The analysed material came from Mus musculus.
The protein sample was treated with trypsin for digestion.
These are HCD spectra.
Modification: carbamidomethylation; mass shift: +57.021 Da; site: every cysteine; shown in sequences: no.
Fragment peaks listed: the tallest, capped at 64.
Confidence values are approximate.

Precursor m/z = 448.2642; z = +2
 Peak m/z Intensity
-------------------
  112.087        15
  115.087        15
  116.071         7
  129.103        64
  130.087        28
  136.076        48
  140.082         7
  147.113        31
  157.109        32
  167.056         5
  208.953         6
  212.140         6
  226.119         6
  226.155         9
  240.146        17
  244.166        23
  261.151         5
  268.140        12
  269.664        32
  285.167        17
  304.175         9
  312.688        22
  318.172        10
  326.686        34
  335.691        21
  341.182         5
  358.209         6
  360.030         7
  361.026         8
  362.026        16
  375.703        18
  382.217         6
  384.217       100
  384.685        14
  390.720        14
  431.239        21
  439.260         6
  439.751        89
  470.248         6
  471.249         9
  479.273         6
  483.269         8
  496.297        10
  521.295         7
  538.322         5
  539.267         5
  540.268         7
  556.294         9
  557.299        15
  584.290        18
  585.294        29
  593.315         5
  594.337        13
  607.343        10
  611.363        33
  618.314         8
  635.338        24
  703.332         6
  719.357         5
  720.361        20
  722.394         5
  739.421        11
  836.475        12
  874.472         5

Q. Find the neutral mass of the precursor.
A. 894.514 Da, calculated as (m/z − 1.00728) × 2.

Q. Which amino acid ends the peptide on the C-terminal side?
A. K, that is, lysine.

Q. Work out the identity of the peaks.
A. y1 +K 147.11, y2 +P 244.17, y3 +N 358.21, y5 +PR 611.36, y6 +Q 739.42, b2 +RQ 285.17, b3 +P 382.22, b4 +R 538.32, b4^2 269.66, b5^2 +N 326.69, y1-H2O 129.10, y1-NH3 130.09, y2-H2O 226.16, y3-NH3 341.18, y4-H2O 496.30, y5-NH3 594.34, y6-NH3 722.39, b2-NH3 268.14, b4-NH3 521.30, b4-NH3^2 261.15, b5-NH3 635.34, b5-NH3^2 318.17, parent-H2O^2 439.26, parent-NH3^2 439.75, imm R-NH3 112.09

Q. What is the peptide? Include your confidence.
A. RQPRNPK
Probability: 0.99

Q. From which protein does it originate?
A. Sodium/potassium-transporting ATPase subunit alpha-1 (Atp1a1, Q8VDN2), residues 834 to 840.

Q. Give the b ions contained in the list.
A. b2, b3, b4 and b5.

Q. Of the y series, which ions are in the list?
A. y1, y2, y3, y5 and y6.